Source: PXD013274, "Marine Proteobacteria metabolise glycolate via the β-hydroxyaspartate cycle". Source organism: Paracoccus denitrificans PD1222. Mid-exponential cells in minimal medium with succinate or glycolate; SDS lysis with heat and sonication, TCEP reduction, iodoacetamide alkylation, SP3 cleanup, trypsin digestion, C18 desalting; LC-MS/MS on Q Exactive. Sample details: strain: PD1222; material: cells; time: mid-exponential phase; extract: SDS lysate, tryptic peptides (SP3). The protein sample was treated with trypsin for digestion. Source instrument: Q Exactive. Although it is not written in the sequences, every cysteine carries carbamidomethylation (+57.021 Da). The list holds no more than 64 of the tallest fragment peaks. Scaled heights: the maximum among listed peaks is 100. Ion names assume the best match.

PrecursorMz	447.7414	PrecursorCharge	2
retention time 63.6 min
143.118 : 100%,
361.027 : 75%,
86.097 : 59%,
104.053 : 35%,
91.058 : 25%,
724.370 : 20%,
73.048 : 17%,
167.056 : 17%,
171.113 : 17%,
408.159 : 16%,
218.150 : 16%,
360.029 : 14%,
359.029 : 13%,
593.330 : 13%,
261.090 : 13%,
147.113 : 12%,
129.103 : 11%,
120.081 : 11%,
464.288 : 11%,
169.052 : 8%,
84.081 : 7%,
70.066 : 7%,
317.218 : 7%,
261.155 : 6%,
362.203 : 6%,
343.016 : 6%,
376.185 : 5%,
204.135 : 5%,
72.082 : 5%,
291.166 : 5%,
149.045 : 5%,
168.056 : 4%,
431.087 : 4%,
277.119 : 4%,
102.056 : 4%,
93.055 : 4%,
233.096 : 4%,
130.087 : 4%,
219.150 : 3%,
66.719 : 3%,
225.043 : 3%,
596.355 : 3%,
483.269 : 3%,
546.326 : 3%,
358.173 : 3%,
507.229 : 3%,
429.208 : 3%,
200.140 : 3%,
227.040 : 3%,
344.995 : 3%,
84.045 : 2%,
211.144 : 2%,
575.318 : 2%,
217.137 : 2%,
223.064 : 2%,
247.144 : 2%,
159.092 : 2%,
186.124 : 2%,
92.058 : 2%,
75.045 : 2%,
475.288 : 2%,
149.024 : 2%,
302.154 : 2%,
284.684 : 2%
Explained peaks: 72.08 [immonium V] | 84.05 [immonium E-H2O] | 84.08 [immonium K-NH3] | 86.10 [immonium L/I] | 102.06 [immonium E] | 104.05 [immonium M] | 120.08 [immonium F] | 129.10 [y1-H2O] | 130.09 [y1-NH3] | 143.12 [a2] | 147.11 [y1] | 171.11 [b2] | 200.14 [y2-H2O] | 218.15 [y2] | 219.15 [int FV-CO] | 233.10 [int ME-CO] | 247.14 [int FV] | 261.09 [int ME] | 277.12 [int EF] | 302.15 [b3] | 317.22 [y3] | 376.19 [int EFV] | 408.16 [int MEF] | 464.29 [y4] | 507.23 [int MEFV] | 575.32 [y5-H2O] | 593.33 [y5] | 724.37 [y6]
Assignment: GLMEFVAK
Probability: 0.99
Molecular formula: C41H67N9O11S
Intensity explained: 59%
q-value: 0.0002
Species: Paracoccus denitrificans
Measured neutral mass: 893.468 Da
Order taken from the database: G1-L2